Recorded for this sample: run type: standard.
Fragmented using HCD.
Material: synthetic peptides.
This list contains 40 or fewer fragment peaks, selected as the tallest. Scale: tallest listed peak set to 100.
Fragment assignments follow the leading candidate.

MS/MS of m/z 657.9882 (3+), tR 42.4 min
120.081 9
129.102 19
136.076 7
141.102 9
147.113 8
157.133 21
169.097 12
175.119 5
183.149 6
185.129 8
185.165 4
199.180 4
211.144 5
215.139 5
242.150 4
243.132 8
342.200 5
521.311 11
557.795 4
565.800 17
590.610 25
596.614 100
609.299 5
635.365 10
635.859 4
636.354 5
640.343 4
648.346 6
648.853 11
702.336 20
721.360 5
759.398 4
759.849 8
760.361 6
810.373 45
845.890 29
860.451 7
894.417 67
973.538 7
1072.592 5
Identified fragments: {"y1 +R": 175.119, "y9++": 609.299, "y10++ +W": 702.336, "y11++ +D": 759.849, "y12++ +T": 810.373, "y13++ +A": 845.890, "y14++ +P": 894.417, "y14+++": 596.614, "b2 +AI": 185.129, "a2": 157.133}
Proposed sequence: AIPATDWQEWVPSRC[Carbamidomethyl]R, probability 0.90
Mods: carbamidomethylation on C15; Chemical formula: C87H130N26O25S; Calculated monoisotopic mass: 1970.9421 Da; Precursor mass error: +0.3 ppm; Share of listed intensity explained: 56%; Cleavages seen: 7 of 15